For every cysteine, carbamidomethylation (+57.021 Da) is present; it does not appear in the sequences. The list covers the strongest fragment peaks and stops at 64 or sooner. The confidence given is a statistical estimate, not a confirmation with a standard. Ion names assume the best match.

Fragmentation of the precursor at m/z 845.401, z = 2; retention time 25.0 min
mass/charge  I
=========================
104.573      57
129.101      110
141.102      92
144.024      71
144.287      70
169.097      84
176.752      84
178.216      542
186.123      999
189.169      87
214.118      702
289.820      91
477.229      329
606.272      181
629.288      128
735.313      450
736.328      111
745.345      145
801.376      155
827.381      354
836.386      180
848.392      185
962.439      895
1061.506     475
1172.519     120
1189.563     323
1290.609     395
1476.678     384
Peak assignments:
477.23,y5+
606.27,y6+ +E
735.31,y7+ +E
848.39,y8+ +L
962.44,y9+ +N
1061.51,y10+ +V
1189.56,y11+ +Q
1290.61,y12+ +T
1476.68,y14+ +GE
214.12,b2+ +NV
629.29,b6+
129.10,y1-H2O+
186.12,a2+
836.39,p-H2O++
736.33,y7+ 13C
Interpretation: NVGETQVNLEEGESGK
Conf.: almost certain, 99%
Mods: none | Chemical formula: C68H112N20O30 | Bonds covered: 9 of 15 | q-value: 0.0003 | Neutral mass: 1688.787 Da | Order not fixed by the main ion series: N1-V2, G3-E4, G12-K16

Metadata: Sample conditions: run type: standard; material: synthetic tryptic peptide pool. Acquisition details: instrument Orbitrap Fusion ETD, fragmentation HCD. Source: synthetic peptides.